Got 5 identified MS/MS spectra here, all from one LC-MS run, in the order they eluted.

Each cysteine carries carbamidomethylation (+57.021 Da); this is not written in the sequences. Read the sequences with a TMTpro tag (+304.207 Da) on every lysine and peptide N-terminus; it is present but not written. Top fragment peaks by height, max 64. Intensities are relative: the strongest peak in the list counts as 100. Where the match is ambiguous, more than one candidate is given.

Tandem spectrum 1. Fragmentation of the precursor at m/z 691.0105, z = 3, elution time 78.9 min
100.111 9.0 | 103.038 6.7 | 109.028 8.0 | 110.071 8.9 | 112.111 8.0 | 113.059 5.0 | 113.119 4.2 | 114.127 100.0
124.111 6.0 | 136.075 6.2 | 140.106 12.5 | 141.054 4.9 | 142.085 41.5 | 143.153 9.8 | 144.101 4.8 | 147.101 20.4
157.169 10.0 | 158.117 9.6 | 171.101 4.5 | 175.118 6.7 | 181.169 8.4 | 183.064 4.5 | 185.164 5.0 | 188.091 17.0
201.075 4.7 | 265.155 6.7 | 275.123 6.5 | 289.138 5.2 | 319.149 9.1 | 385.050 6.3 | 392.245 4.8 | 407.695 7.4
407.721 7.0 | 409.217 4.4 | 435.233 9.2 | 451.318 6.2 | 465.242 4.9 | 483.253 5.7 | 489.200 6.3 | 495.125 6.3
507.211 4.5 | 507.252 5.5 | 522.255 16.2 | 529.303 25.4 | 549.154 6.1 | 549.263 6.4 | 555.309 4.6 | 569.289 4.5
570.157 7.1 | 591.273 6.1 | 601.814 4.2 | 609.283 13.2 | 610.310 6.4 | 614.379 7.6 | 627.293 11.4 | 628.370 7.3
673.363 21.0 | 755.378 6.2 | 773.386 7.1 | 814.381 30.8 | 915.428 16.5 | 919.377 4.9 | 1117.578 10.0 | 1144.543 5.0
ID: SHVADNDITPY[+79.9663]LVSR
Probability correct: 0.99
Elemental formula: C81[13C]7H141N22[15N]2O31P
Monoisotopic mass: 2070.0108 Da
Explained intensity: 22%
Backbone bonds with an ion: 8 of 14
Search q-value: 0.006
Observed mass: 2070.010 Da
Stretches of unproven order: A4-D5, N6-D7, P10-S14
Assignments:
100.111 9.0 "?" | 103.038 6.7 "?" | 109.028 8.0 "?" | 110.071 8.9 "imm(H)" | 112.111 8.0 "?" | 113.059 5.0 "?" | 113.119 4.2 "?" | 114.127 100.0 "?"
124.111 6.0 "?" | 136.075 6.2 "imm(Y)" | 140.106 12.5 "?" | 141.054 4.9 "?" | 142.085 41.5 "?" | 143.153 9.8 "?" | 144.101 4.8 "?" | 147.101 20.4 "?"
157.169 10.0 "?" | 158.117 9.6 "?" | 171.101 4.5 "?" | 175.118 6.7 "y(1)" | 181.169 8.4 "?" | 183.064 4.5 "?" | 185.164 5.0 "?" | 188.091 17.0 "?"
201.075 4.7 "?" | 265.155 6.7 "b(2)(2+)" | 275.123 6.5 "?" | 289.138 5.2 "?" | 319.149 9.1 "?" | 385.050 6.3 "?" | 392.245 4.8 "b(1)" | 407.695 7.4 "y(6)(2+)"
407.721 7.0 "b(5)(2+)" | 409.217 4.4 "?" | 435.233 9.2 "?" | 451.318 6.2 "?" | 465.242 4.9 "?" | 483.253 5.7 "?" | 489.200 6.3 "?" | 495.125 6.3 "?"
507.211 4.5 "?" | 507.252 5.5 "?" | 522.255 16.2 "b(7)(2+)" | 529.303 25.4 "b(2)" | 549.154 6.1 "?" | 549.263 6.4 "?" | 555.309 4.6 "?" | 569.289 4.5 "?"
570.157 7.1 "?" | 591.273 6.1 "?" | 601.814 4.2 "?" | 609.283 13.2 "?" | 610.310 6.4 "?" | 614.379 7.6 "?" | 627.293 11.4 "?" | 628.370 7.3 "b(3)"
673.363 21.0 "?" | 755.378 6.2 "?" | 773.386 7.1 "?" | 814.381 30.8 "y(6)" | 915.428 16.5 "y(7)" | 919.377 4.9 "?" | 1117.578 10.0 "?" | 1144.543 5.0 "?"

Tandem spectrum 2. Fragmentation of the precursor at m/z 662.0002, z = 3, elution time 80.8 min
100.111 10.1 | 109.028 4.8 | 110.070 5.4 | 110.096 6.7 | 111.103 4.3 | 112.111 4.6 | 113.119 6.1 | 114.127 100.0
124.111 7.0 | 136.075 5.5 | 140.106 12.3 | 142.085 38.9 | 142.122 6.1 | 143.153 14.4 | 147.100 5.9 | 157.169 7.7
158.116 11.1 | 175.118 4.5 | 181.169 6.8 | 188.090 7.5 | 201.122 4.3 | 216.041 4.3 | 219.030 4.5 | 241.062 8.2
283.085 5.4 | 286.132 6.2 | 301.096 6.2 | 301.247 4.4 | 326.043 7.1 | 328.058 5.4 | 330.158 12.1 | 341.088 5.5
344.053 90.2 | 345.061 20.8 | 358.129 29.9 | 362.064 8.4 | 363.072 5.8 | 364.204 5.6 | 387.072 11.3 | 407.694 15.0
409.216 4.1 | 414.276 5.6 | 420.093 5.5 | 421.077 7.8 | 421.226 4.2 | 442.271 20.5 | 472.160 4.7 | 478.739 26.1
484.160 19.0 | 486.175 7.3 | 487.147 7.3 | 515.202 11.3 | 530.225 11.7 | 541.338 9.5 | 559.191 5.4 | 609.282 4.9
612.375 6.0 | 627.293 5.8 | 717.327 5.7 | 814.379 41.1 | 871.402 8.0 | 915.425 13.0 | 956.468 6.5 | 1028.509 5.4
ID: HVADNDITPY[+79.9663]LVSR
Probability correct: 0.99
Elemental formula: C78[13C]7H136N21[15N]2O29P
Monoisotopic mass: 1982.9787 Da
Explained intensity: 24%
Backbone bonds with an ion: 10 of 13
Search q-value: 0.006
Observed mass: 1982.979 Da
Stretches of unproven order: Y10-S13
Assignments:
100.111 10.1 "?" | 109.028 4.8 "?" | 110.070 5.4 "imm(H)" | 110.096 6.7 "?" | 111.103 4.3 "?" | 112.111 4.6 "?" | 113.119 6.1 "?" | 114.127 100.0 "?"
124.111 7.0 "?" | 136.075 5.5 "imm(Y)" | 140.106 12.3 "?" | 142.085 38.9 "?" | 142.122 6.1 "?" | 143.153 14.4 "?" | 147.100 5.9 "?" | 157.169 7.7 "?"
158.116 11.1 "?" | 175.118 4.5 "y(1)" | 181.169 6.8 "?" | 188.090 7.5 "?" | 201.122 4.3 "?" | 216.041 4.3 "imm(Y(ph))" | 219.030 4.5 "?" | 241.062 8.2 "?"
283.085 5.4 "?" | 286.132 6.2 "?" | 301.096 6.2 "?" | 301.247 4.4 "?" | 326.043 7.1 "?" | 328.058 5.4 "?" | 330.158 12.1 "?" | 341.088 5.5 "?"
344.053 90.2 "?" | 345.061 20.8 "?" | 358.129 29.9 "?" | 362.064 8.4 "?" | 363.072 5.8 "?" | 364.204 5.6 "b(4)(2+)" | 387.072 11.3 "?" | 407.694 15.0 "y(6)(2+)"
409.216 4.1 "?" | 414.276 5.6 "a(1)" | 420.093 5.5 "?" | 421.077 7.8 "?" | 421.226 4.2 "b(5)(2+)" | 442.271 20.5 "b(1)" | 472.160 4.7 "?" | 478.739 26.1 "b(6)(2+)"
484.160 19.0 "?" | 486.175 7.3 "?" | 487.147 7.3 "?" | 515.202 11.3 "?" | 530.225 11.7 "?" | 541.338 9.5 "b(2)" | 559.191 5.4 "?" | 609.282 4.9 "?"
612.375 6.0 "b(3)" | 627.293 5.8 "?" | 717.327 5.7 "y(5)" | 814.379 41.1 "y(6)" | 871.402 8.0 "?" | 915.425 13.0 "y(7)" | 956.468 6.5 "b(6)" | 1028.509 5.4 "y(8)"

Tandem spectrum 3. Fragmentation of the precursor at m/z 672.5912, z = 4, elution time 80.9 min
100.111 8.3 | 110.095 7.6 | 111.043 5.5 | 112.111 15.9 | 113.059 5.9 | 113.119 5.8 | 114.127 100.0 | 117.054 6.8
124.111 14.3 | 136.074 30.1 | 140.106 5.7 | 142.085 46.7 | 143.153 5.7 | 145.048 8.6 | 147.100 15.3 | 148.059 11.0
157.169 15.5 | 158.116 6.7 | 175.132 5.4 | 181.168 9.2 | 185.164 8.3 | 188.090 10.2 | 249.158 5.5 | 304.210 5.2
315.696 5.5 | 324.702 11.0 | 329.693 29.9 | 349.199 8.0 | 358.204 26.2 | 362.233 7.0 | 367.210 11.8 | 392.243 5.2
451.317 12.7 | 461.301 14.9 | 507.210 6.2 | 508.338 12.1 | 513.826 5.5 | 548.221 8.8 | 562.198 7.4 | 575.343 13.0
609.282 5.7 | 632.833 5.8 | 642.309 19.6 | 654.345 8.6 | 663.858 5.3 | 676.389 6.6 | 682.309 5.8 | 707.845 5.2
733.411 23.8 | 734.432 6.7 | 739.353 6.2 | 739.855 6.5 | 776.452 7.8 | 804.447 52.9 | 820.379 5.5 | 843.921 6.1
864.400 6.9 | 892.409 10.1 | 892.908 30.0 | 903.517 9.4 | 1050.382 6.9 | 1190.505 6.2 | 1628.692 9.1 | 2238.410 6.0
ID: GVNTGAVGSYIY[+79.9663]DRDPEGK isolated at M+1
Probability correct: 0.95
Also possible: GVNTGAVGSY[+79.9663]IYDRDPEGK isolated at M+1 (0.05)
The peaks do not settle the modification site.
Elemental formula: C102[13C]14H183N26[15N]4O40P
Monoisotopic mass: 2685.3297 Da
Explained intensity: 31%
Backbone bonds with an ion: 12 of 18
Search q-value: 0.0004
Observed mass: 2686.336 Da (M+1 peak)
Stretches of unproven order: G8-S9, Y10-I11, Y12-D15, P16-E17
Assignments for the first candidate:
100.111 8.3 "?" | 110.095 7.6 "?" | 111.043 5.5 "?" | 112.111 15.9 "?" | 113.059 5.9 "?" | 113.119 5.8 "?" | 114.127 100.0 "?" | 117.054 6.8 "?"
124.111 14.3 "?" | 136.074 30.1 "imm(Y)" | 140.106 5.7 "?" | 142.085 46.7 "?" | 143.153 5.7 "?" | 145.048 8.6 "?" | 147.100 15.3 "?" | 148.059 11.0 "?"
157.169 15.5 "?" | 158.116 6.7 "?" | 175.132 5.4 "?" | 181.168 9.2 "?" | 185.164 8.3 "?" | 188.090 10.2 "?" | 249.158 5.5 "?" | 304.210 5.2 "?"
315.696 5.5 "?" | 324.702 11.0 "?" | 329.693 29.9 "?" | 349.199 8.0 "?" | 358.204 26.2 "?" | 362.233 7.0 "b(1)" | 367.210 11.8 "?" | 392.243 5.2 "?"
451.317 12.7 "y(1)" | 461.301 14.9 "b(2)" | 507.210 6.2 "?" | 508.338 12.1 "y(2)" | 513.826 5.5 "?" | 548.221 8.8 "?" | 562.198 7.4 "?" | 575.343 13.0 "b(3)"
609.282 5.7 "?" | 632.833 5.8 "?" | 642.309 19.6 "?" | 654.345 8.6 "?" | 663.858 5.3 "?" | 676.389 6.6 "b(4)" | 682.309 5.8 "y(8)(2+)" | 707.845 5.2 "?"
733.411 23.8 "b(5)" | 734.432 6.7 "y(4)" | 739.353 6.2 "?" | 739.855 6.5 "?" | 776.452 7.8 "a(6)" | 804.447 52.9 "b(6)" | 820.379 5.5 "y(10)(2+)" | 843.921 6.1 "?"
864.400 6.9 "?" | 892.409 10.1 "y(12)(2+)" | 892.908 30.0 "y(12)(2+) M+1" | 903.517 9.4 "b(7)" | 1050.382 6.9 "?" | 1190.505 6.2 "?" | 1628.692 9.1 "?" | 2238.410 6.0 "?"

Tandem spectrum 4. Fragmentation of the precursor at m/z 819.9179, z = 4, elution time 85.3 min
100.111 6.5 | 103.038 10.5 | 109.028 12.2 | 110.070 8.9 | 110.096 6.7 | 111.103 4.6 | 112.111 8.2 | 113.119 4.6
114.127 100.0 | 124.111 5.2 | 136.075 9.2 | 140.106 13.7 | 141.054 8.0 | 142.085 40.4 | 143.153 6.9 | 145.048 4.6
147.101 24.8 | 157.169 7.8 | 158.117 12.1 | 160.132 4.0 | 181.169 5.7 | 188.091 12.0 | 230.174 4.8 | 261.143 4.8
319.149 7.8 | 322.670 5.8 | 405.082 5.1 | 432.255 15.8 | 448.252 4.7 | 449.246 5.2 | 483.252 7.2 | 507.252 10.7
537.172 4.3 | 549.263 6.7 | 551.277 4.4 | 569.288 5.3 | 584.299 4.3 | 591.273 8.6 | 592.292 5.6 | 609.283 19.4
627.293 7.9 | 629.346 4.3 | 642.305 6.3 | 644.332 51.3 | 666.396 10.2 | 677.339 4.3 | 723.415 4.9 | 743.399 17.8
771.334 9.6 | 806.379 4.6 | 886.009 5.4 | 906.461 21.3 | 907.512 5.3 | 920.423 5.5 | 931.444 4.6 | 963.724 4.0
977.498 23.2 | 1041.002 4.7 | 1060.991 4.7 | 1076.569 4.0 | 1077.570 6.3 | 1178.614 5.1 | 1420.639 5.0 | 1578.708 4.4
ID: KTHIQDNHDGTY[+79.9663]TVAYVPDVTGR isolated at M+1
Probability correct: 0.90
Elemental formula: C128[13C]14H222N35[15N]4O47P
Monoisotopic mass: 3274.6269 Da
Explained intensity: 29%
Backbone bonds with an ion: 10 of 22
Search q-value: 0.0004
Observed mass: 3275.642 Da (M+1 peak)
Stretches of unproven order: K1-D6, H8-D9, G10-T11, Y12-T13, P18-D19, V20-R23
Assignments:
100.111 6.5 "?" | 103.038 10.5 "?" | 109.028 12.2 "?" | 110.070 8.9 "imm(H)" | 110.096 6.7 "?" | 111.103 4.6 "?" | 112.111 8.2 "?" | 113.119 4.6 "?"
114.127 100.0 "?" | 124.111 5.2 "?" | 136.075 9.2 "imm(Y)" | 140.106 13.7 "?" | 141.054 8.0 "?" | 142.085 40.4 "?" | 143.153 6.9 "?" | 145.048 4.6 "?"
147.101 24.8 "?" | 157.169 7.8 "?" | 158.117 12.1 "?" | 160.132 4.0 "?" | 181.169 5.7 "?" | 188.091 12.0 "?" | 230.174 4.8 "?" | 261.143 4.8 "?"
319.149 7.8 "?" | 322.670 5.8 "y(6)(2+)" | 405.082 5.1 "?" | 432.255 15.8 "y(4)" | 448.252 4.7 "?" | 449.246 5.2 "?" | 483.252 7.2 "?" | 507.252 10.7 "?"
537.172 4.3 "?" | 549.263 6.7 "?" | 551.277 4.4 "?" | 569.288 5.3 "?" | 584.299 4.3 "?" | 591.273 8.6 "?" | 592.292 5.6 "?" | 609.283 19.4 "?"
627.293 7.9 "?" | 629.346 4.3 "?" | 642.305 6.3 "?" | 644.332 51.3 "y(6)" | 666.396 10.2 "b(6)(2+)" | 677.339 4.3 "?" | 723.415 4.9 "b(7)(2+)" | 743.399 17.8 "y(7)"
771.334 9.6 "?" | 806.379 4.6 "?" | 886.009 5.4 "?" | 906.461 21.3 "y(8)" | 907.512 5.3 "?" | 920.423 5.5 "?" | 931.444 4.6 "?" | 963.724 4.0 "?"
977.498 23.2 "y(9)" | 1041.002 4.7 "b(12)-H2O(2+)" | 1060.991 4.7 "?" | 1076.569 4.0 "y(10)" | 1077.570 6.3 "y(10) M+1" | 1178.614 5.1 "?" | 1420.639 5.0 "y(12)" | 1578.708 4.4 "y(14)"

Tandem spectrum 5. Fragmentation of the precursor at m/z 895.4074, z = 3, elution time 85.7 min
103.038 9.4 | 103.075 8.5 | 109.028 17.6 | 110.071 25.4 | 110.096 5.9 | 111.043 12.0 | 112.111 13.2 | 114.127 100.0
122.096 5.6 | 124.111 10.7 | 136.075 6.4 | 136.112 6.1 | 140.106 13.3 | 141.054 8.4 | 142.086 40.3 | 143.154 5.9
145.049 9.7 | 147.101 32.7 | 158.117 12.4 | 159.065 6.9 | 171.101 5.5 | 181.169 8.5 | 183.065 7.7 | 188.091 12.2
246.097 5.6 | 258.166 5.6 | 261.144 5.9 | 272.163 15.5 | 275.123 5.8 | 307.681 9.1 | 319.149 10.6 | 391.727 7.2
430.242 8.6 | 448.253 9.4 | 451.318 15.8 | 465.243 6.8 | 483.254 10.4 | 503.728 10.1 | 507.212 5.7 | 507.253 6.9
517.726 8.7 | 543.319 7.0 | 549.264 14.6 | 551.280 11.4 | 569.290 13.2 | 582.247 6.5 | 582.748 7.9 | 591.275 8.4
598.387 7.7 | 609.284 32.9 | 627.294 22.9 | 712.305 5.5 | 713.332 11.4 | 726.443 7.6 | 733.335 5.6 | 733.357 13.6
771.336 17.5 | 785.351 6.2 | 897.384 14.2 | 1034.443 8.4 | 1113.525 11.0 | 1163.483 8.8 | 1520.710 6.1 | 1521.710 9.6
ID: CACSNHEPYFGY[+79.9663]SGAFK isolated at M+1
Probability correct: 0.90
Elemental formula: C104[13C]14H170N25[15N]4O36PS2
Monoisotopic mass: 2682.1893 Da
Explained intensity: 20%
Backbone bonds with an ion: 9 of 16
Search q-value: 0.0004
Observed mass: 2683.200 Da (M+1 peak)
Stretches of unproven order: A2-N5, P8-Y9, G11-S13, G14-A15
Assignments:
103.038 9.4 "?" | 103.075 8.5 "?" | 109.028 17.6 "?" | 110.071 25.4 "imm(H)" | 110.096 5.9 "?" | 111.043 12.0 "?" | 112.111 13.2 "?" | 114.127 100.0 "?"
122.096 5.6 "?" | 124.111 10.7 "?" | 136.075 6.4 "imm(Y)" | 136.112 6.1 "?" | 140.106 13.3 "?" | 141.054 8.4 "?" | 142.086 40.3 "?" | 143.154 5.9 "?"
145.049 9.7 "?" | 147.101 32.7 "?" | 158.117 12.4 "?" | 159.065 6.9 "?" | 171.101 5.5 "?" | 181.169 8.5 "?" | 183.065 7.7 "?" | 188.091 12.2 "?"
246.097 5.6 "?" | 258.166 5.6 "?" | 261.144 5.9 "?" | 272.163 15.5 "?" | 275.123 5.8 "?" | 307.681 9.1 "?" | 319.149 10.6 "?" | 391.727 7.2 "?"
430.242 8.6 "?" | 448.253 9.4 "?" | 451.318 15.8 "y(1)" | 465.243 6.8 "b(1)" | 483.254 10.4 "?" | 503.728 10.1 "?" | 507.212 5.7 "?" | 507.253 6.9 "?"
517.726 8.7 "b(6)(2+)" | 543.319 7.0 "?" | 549.264 14.6 "?" | 551.280 11.4 "?" | 569.290 13.2 "?" | 582.247 6.5 "b(7)(2+)" | 582.748 7.9 "b(7)(2+) M+1" | 591.275 8.4 "?"
598.387 7.7 "y(2)" | 609.284 32.9 "?" | 627.294 22.9 "?" | 712.305 5.5 "b(9)(2+)" | 713.332 11.4 "?" | 726.443 7.6 "y(4)" | 733.335 5.6 "?" | 733.357 13.6 "?"
771.336 17.5 "?" | 785.351 6.2 "?" | 897.384 14.2 "b(5)" | 1034.443 8.4 "b(6)" | 1113.525 11.0 "y(7)" | 1163.483 8.8 "b(7)" | 1520.710 6.1 "y(10)" | 1521.710 9.6 "y(10) M+1"

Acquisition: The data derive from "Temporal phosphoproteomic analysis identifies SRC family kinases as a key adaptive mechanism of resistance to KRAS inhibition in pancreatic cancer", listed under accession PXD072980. This sample is of Homo sapiens origin. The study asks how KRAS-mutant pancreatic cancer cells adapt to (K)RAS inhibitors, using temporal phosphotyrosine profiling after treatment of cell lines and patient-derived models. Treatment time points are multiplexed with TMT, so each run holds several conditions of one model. Tryptic peptides TMT-labelled and pooled; phosphotyrosine immunoprecipitation (4G10, PT66) then Fe-NTA cleanup; C18 capillary nanoLC, DDA on Orbitrap Exploris 480; crude total peptides run on Q Exactive Plus for channel normalisation. The sample: strain: SW1990; material: pancreatic cancer cells. Digest: trypsin. Spectra were recorded on Orbitrap Exploris 480 using HCD fragmentation.